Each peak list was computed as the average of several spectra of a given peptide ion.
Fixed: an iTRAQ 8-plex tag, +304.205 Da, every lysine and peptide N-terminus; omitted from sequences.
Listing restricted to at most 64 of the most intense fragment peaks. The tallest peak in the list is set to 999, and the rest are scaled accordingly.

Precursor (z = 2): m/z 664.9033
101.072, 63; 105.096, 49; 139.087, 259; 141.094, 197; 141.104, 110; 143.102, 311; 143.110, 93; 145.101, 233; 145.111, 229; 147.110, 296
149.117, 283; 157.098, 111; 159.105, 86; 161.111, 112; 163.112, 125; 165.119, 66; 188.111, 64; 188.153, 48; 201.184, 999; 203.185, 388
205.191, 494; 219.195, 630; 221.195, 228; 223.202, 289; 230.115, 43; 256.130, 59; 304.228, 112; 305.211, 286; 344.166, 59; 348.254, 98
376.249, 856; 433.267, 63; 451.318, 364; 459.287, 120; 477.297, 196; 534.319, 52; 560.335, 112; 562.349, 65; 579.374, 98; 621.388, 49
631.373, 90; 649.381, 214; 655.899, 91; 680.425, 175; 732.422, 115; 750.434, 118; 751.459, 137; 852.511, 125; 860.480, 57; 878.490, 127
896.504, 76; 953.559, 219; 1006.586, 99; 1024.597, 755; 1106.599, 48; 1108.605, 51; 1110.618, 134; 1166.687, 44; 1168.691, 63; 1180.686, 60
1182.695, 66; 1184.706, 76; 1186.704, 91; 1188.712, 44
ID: ATTATQK
Confidence in the match: very strong
Formula: C43[13C]14H101N15[15N]2O18 | Calculated monoisotopic mass: 1327.7921 Da | Stretches of unproven order: none
Identified fragments: 376.249 is b_1; 451.318 is y_1; 305.211 is cleaved tag; 953.559 is y_6; 649.381 is b_4; 477.297 is b_2; 680.425 is y_3; 751.459 is y_4; 878.490 is b_6; 852.511 is y_5; 459.287 is b_2-H2O; 750.434 is b_5; 732.422 is b_5-H2O; 560.335 is b_3-H2O; 348.254 is a_1; 579.374 is y_2; 655.899 is prec-H2O++; 631.373 is b_4-H2O; 562.349 is y_2-NH3; 101.072 is imm(Q); 860.480 is b_6-H2O; 621.388 is a_4

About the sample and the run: In terms of species, the sample is from Escherichia coli. Dissociation method: HCD.